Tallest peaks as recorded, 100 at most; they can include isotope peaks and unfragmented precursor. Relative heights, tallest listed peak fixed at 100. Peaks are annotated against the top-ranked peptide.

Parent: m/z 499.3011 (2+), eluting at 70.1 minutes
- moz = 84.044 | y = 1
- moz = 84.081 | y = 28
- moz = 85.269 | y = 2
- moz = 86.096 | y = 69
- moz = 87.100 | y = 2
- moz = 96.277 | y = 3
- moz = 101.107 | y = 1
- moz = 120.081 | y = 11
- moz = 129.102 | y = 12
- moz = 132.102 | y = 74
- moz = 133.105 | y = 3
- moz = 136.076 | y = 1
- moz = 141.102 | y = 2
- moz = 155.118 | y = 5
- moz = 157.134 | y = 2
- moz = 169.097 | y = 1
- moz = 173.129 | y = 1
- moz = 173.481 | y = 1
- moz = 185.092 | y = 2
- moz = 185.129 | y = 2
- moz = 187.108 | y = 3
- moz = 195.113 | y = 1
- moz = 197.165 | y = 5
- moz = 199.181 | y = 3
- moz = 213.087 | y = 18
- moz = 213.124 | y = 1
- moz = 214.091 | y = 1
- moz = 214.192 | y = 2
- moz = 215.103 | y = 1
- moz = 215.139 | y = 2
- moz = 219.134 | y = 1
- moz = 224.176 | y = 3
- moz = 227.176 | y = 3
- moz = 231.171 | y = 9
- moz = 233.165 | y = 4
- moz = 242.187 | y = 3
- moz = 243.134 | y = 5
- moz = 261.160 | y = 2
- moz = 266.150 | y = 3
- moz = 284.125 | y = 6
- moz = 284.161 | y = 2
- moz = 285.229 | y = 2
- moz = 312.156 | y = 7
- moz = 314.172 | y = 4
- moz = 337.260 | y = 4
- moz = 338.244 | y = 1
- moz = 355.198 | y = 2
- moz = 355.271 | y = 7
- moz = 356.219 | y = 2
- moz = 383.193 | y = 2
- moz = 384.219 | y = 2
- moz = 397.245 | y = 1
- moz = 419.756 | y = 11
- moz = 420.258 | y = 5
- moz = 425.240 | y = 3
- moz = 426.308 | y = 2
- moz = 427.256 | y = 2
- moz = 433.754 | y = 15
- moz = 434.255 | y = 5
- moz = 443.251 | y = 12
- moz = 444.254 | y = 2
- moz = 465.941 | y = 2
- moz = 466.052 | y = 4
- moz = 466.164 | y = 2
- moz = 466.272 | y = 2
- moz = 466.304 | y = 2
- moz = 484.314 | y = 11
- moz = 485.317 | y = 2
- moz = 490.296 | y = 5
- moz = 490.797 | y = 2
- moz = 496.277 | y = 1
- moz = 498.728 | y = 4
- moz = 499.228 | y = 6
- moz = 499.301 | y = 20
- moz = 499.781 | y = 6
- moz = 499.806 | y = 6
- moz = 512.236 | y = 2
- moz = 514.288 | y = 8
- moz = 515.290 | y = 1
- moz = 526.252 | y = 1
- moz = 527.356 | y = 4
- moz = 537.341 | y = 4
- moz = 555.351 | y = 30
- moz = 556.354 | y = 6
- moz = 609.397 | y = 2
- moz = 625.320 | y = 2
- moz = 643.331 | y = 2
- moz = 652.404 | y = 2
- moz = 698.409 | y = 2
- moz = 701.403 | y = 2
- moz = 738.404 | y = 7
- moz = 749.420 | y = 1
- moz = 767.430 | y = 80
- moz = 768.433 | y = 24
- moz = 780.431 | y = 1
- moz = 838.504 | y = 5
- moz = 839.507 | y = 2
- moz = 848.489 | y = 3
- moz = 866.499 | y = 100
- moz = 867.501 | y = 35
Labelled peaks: y1 +L at 132.102, y2 +V at 231.171, y4 +PD at 443.251, y5 +A at 514.288, y6 +E at 643.331, b2 +KL at 242.187, b3 +L at 355.271, b4 +E at 484.314, b5 +A at 555.351, b6 +P at 652.404, b7 +D at 767.430, b7 2+ at 384.219, b8 +V at 866.499, b8 2+ at 433.754, y4-H2O at 425.240, y5-H2O at 496.277, y6-H2O at 625.320, y7-H2O at 738.404, b2-H2O at 224.176, b3-H2O at 337.260, b3-NH3 at 338.244, b4-H2O at 466.304, b5-H2O at 537.341, b7-H2O at 749.420, b8-H2O at 848.489, a1 at 101.107, a2 at 214.192, a5 at 527.356, a8 at 838.504, prec-H2O 2+ at 490.296, prec 2+ at 499.301, internal-AP-CO at 141.102, internal-AP at 169.097, internal-PD-CO at 185.092, internal-DV-CO at 187.108, internal-LL-CO at 199.181, internal-PD at 213.087, internal-DV at 215.103, internal-LE-CO at 215.139, internal-LL at 227.176, internal-LE at 243.134, internal-APD at 284.125, internal-PDV at 312.156, internal-LEA at 314.172, internal-LLE at 356.219, internal-APDV at 383.193, internal-LLEA at 427.256, imm(E-H2O) at 84.044, imm(K-NH3) at 84.081, imm(L/I) at 86.096, imm(L/I) 13C at 87.100, y1 13C at 133.105, internal-PD 13C at 214.091, b8 2+ 13C at 434.255, y4 13C at 444.254, b4 13C at 485.317, prec-H2O 2+ 13C at 490.797, prec 2+ 13C at 499.806, y5 13C at 515.290, b5 13C at 556.354, b7 13C at 768.433, a8 13C at 839.507, b8 13C at 867.501
Leading candidate: KLLEAPDVL
Confidence in the match: 0.99
Elemental formula: C46H80N10O14
Calculated mass: 996.5855 Da
Matched intensity: 85%
Cleavages seen: 7 of 8
Protein: Ribosomal protein S6 kinase delta-1 (RPS6KC1, Q96S38)
Species: Homo sapiens
Measured neutral mass: 996.588 Da

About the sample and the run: Taxonomy: Homo sapiens. Experimental condition: run type: fraction series; strain: SK-N-MC expressing HLA-A*02:01; material: cells; health: Ewing sarcoma; treatment: interferon gamma; dose: 100 IU/mL; time: 24 h; extract: HLA class I peptides (bb7.2 immunoprecipitation); fraction: 3. The peptides went into the measurement without being digested by a protease. MS/MS on Orbitrap Fusion, fragmentation by HCD.